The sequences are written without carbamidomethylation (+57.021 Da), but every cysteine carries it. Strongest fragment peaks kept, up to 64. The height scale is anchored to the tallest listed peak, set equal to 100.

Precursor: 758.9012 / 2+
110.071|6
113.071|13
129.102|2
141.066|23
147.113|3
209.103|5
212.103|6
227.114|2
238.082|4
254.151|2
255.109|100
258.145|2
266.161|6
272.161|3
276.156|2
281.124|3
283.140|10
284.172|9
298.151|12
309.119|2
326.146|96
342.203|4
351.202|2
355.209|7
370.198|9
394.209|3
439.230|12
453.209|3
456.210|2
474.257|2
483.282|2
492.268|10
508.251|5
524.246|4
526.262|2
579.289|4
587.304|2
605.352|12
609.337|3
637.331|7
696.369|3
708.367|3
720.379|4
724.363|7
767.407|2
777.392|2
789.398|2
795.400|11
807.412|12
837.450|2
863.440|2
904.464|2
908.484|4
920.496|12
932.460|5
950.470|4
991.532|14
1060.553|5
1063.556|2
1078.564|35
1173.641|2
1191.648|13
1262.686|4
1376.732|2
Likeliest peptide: [Carbamyl]-PNALSALSDLHAHK
Probability correct: 99%
Chemical formula: C65H105N21O21
Precursor error: +5.6 ppm
Source protein: Hemoglobin subunit alpha (HBA1, P69905)
Residues: 78-91
Organism: Homo sapiens
Precursor neutral mass: 1515.788 Da
Explained peaks: 110.071 = imm. H, 113.071 = a(1), 129.102 = y(1)-H2O, 141.066 = b(1), 147.113 = y(1), 209.103 = int. HA, 227.114 = a(2), 238.082 = b(2)-NH3, 254.151 = int. ALS-H2O, 255.109 = b(2), 266.161 = y(2)-H2O, 272.161 = int. ALS, 284.172 = y(2), 298.151 = a(3), 309.119 = b(3)-NH3, 326.146 = b(3), 355.209 = y(3), 439.230 = b(4), 453.209 = int. SDLH, 474.257 = y(4)-H2O, 492.268 = y(4), 508.251 = b(5)-H2O, 526.262 = b(5), 579.289 = b(6)-H2O, 605.352 = y(5), 720.379 = y(6), 789.398 = y(7)-H2O, 807.412 = y(7), 920.496 = y(8), 991.532 = y(9), 1060.553 = y(10)-H2O, 1078.564 = y(10), 1173.641 = y(11)-H2O, 1191.648 = y(11), 1262.686 = y(12), 1376.732 = y(13)

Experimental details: The sample was obtained from Homo sapiens. Sample details: clinical group: histologically normal; time: adult; material: lung; extract: basic reversed-phase peptide fractionation; method: basic reversed-phase fractionation, LTQ Orbitrap Velos; fraction: 16. Ion dissociation was performed by HCD.